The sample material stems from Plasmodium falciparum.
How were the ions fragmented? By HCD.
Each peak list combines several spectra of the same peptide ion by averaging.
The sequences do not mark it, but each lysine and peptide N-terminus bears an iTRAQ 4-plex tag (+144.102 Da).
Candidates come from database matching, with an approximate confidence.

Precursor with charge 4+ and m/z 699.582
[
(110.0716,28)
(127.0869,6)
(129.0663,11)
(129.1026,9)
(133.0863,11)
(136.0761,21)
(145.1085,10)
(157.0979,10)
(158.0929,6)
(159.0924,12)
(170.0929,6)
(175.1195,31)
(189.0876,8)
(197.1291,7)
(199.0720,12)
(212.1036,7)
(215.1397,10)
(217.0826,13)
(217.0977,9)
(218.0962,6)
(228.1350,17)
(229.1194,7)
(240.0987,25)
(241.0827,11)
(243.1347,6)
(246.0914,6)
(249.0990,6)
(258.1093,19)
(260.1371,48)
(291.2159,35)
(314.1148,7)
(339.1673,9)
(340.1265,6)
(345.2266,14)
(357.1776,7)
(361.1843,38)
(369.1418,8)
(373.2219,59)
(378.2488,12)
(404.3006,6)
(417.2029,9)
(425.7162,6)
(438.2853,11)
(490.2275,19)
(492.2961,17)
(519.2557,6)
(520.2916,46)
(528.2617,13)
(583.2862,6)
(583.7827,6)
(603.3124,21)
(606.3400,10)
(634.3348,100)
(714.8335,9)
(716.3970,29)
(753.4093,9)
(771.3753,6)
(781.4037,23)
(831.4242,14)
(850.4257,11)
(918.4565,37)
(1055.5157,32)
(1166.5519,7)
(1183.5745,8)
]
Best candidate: DIFNFSEQEINMQHSDILEGER
Est. probability: 99%
Modified residues: only the fixed ones | Formula: C117[13C]3H183N32[15N]O42S | Monoisotopic mass: 2794.2990 Da | Intensity explained: 79% | Order taken from the database: S6-E9, N11-M12, G20-E21
Peak assignments:
[
(110.0716,28) = imm(H)
(127.0869,6) = unknown
(129.0663,11) = unknown
(129.1026,9) = unknown
(133.0863,11) = unknown
(136.0761,21) = unknown
(145.1085,10) = tag ion
(157.0979,10) = unknown
(158.0929,6) = y1-NH3
(159.0924,12) = unknown
(170.0929,6) = unknown
(175.1195,31) = y1
(189.0876,8) = int SE-CO
(197.1291,7) = unknown
(199.0720,12) = int SE-H2O
(212.1036,7) = unknown
(215.1397,10) = int EI-CO
(217.0826,13) = int SE
(217.0977,9) = unknown
(218.0962,6) = int NM-CO
(228.1350,17) = int IN
(229.1194,7) = int DI
(240.0987,25) = int EQ-H2O
(241.0827,11) = unknown
(243.1347,6) = int EI
(246.0914,6) = int NM
(249.0990,6) = unknown
(258.1093,19) = int EQ
(260.1371,48) = b1
(291.2159,35) = unknown
(314.1148,7) = unknown
(339.1673,9) = int EIN-H2O
(340.1265,6) = int HSD
(345.2266,14) = a2
(357.1776,7) = int EIN
(361.1843,38) = y3
(369.1418,8) = unknown
(373.2219,59) = b2
(378.2488,12) = unknown
(404.3006,6) = unknown
(417.2029,9) = unknown
(425.7162,6) = unknown
(438.2853,11) = unknown
(490.2275,19) = y4
(492.2961,17) = a3
(519.2557,6) = y9-H2O(2+)
(520.2916,46) = b3
(528.2617,13) = y9(2+)
(583.2862,6) = y10-H2O(2+)
(583.7827,6) = y10-NH3(2+)
(603.3124,21) = y5
(606.3400,10) = a4
(634.3348,100) = b4
(714.8335,9) = y12(2+)
(716.3970,29) = y6
(753.4093,9) = a5
(771.3753,6) = y13(2+)
(781.4037,23) = b5
(831.4242,14) = y7
(850.4257,11) = b6-H2O
(918.4565,37) = y8
(1055.5157,32) = y9
(1166.5519,7) = y10-NH3
(1183.5745,8) = y10
]